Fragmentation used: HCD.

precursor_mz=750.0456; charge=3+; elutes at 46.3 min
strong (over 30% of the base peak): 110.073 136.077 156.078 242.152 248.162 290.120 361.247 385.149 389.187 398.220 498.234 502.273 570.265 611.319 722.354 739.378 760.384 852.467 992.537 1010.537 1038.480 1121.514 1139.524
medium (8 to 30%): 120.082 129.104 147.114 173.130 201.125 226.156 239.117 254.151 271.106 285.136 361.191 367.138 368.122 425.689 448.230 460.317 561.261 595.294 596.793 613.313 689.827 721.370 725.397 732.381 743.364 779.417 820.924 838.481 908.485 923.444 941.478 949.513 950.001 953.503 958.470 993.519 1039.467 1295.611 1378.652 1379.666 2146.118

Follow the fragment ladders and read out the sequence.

The precursor at m/z 750.0456 with charge 3+ has a neutral mass of 2247.115 Da.

y series, read from the C-terminus, beginning at water plus a proton (19.018):
y1 156.078: +137.060 = H
y2 271.106: +115.028 = D
y3 385.149: +114.043 = N
y4 498.234: +113.085 = L/I
y5 611.319: +113.085 = L/I
y6 739.378: +128.059 = Q
y7 852.467: +113.089 = L/I
y8 953.503: +101.036 = T
y9 1010.537: +57.034 = G
Remaining mass between the last y ion and MH+: 1237.59 = a stretch that the mass alone does not identify

b series from the N-terminal end, starting value H+ (1.007):
b? 398.220: +397.213 = a stretch that the mass alone does not identify
b? 613.313: +215.093 = tentatively N + T, or Q + S, order unknown
b? 760.384: +147.071 = F
b? 923.444: +163.060 = Y
b? 1038.480: +115.036 = D
b? 1139.524: +101.044 = T
b? 1295.611: +156.087 = tentatively R, or G + V, order unknown

From b 1139.524, y 1010.537 and the neutral mass: 99.07 = V

What the steps support is <397.213><215.093>FYDTVGTLQLLNDH; they leave the rest open. L = Leu or Ile.

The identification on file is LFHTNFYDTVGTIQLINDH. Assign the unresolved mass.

- LFH: calculated 397.211, observed 397.213
- TN: calculated 215.091, observed 215.093
The whole peptide comes to 2247.096 Da, against 2247.115 measured.

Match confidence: 0.99
Fragment ions:
385.149,y3
1010.537,y9
611.319,y5
498.234,y4
156.078,y1
722.354,y6-NH3
1121.514,b9-H2O
760.384,b6
136.077,imm(Y)
110.073,imm(H)
739.378,y6
1139.524,b9
398.220,b3
570.265,b9^2
1038.480,b8
242.152,internal-IQ
852.467,y7
923.444,b7
561.261,b9-H2O^2
613.313,b5
721.370,y6-H2O
361.191,y6-H2O^2
271.106,y2
120.082,imm(F)
367.138,y3-H2O
953.503,y8
1379.666,b12-H2O+i
368.122,y3-NH3
743.364,b6-NH3
239.117,internal-HT
1295.611,b11
1378.652,b12-H2O
201.125,internal-TV
173.130,internal-TV-CO
285.136,internal-FH
689.827,b12-H2O^2